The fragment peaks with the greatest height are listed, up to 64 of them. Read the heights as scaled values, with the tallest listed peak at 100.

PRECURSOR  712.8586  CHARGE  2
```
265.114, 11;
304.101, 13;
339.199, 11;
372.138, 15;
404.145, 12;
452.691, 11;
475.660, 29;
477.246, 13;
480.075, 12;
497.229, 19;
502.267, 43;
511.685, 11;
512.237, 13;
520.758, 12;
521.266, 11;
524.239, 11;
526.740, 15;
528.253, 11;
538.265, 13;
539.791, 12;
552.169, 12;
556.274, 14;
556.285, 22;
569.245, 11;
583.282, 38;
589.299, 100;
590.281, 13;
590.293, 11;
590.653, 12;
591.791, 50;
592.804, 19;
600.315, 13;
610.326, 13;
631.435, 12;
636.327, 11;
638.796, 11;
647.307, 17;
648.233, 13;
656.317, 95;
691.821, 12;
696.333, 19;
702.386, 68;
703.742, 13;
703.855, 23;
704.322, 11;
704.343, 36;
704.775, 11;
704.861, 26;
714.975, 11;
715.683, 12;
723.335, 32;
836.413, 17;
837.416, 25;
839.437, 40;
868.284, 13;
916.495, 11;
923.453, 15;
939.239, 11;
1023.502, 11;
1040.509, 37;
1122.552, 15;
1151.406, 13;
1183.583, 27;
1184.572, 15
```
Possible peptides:
#1 IEAASNHISAGAQR, 99%
PTMs: none; Molecular formula: C58H97N21O21; Precursor mass error: -9.9 ppm; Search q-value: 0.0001; Order not shown by the fragments: A10-A12, Q13-R14
Peak identities: y5 at 502.27 | y6 +S at 589.30 | y7 +I at 702.39 | y8 +H at 839.44 | y9^2+ +N at 477.25 | y10 +S at 1040.51 | y10^2+ at 520.76 | y11^2+ +A at 556.29 | y12^2+ +A at 591.79 | y13^2+ +E at 656.32 | b7 at 723.34 | b8 +I at 836.41 | b9 +S at 923.45 | b12 +AGA at 1122.55 | y10-17 at 1023.50 | y10-17^2+ at 512.24 | y12-17^2+ at 583.28 | y13-18^2+ at 647.31 | b6-17 at 569.25 | p-18^2+ at 703.86 | p-17^2+ at 704.34

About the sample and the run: Experimental condition: organism: Macaca fascicularis; material: sperm. Protein digestion was performed with trypsin. Instrument used: timsTOF Pro.